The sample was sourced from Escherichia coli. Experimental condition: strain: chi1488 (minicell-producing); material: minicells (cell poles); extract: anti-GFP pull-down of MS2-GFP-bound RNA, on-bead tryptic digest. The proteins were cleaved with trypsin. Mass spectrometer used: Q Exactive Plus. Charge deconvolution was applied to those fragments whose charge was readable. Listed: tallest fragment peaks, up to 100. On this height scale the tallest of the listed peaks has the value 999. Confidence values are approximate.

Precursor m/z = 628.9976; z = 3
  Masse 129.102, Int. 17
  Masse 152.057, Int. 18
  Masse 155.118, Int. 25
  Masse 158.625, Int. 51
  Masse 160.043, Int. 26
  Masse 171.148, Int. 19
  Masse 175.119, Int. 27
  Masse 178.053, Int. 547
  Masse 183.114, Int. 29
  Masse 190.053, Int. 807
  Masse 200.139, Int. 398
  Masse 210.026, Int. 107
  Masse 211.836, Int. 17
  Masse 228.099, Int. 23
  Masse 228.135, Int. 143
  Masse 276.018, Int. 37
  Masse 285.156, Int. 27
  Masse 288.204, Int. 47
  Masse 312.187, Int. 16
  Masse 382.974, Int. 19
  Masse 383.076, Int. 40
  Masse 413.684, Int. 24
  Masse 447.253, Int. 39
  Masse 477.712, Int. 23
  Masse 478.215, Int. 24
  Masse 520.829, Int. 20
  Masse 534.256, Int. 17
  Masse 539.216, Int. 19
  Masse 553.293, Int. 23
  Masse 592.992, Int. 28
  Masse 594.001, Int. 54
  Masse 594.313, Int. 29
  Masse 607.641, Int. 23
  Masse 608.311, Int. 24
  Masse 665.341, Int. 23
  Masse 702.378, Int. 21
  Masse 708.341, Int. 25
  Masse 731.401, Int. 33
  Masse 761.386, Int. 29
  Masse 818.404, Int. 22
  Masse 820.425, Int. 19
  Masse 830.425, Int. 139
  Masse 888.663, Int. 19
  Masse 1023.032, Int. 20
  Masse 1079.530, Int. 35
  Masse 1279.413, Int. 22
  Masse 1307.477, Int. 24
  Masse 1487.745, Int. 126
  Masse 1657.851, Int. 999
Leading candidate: NIGISAHIDAGKTTTTER, probability 0.90
Molecular formula: C78H133N25O29
Intensity explained: 41%
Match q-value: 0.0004
Protein match: Elongation factor G (fusA, P0A6N0)
Location: 12-29
Assigned peaks:
175.119 → y1
200.139 → a2
228.135 → b2
285.156 → b3
665.341 → y12++
820.425 → y16-H2O++
1079.530 → y10
1487.745 → y14
1657.851 → y16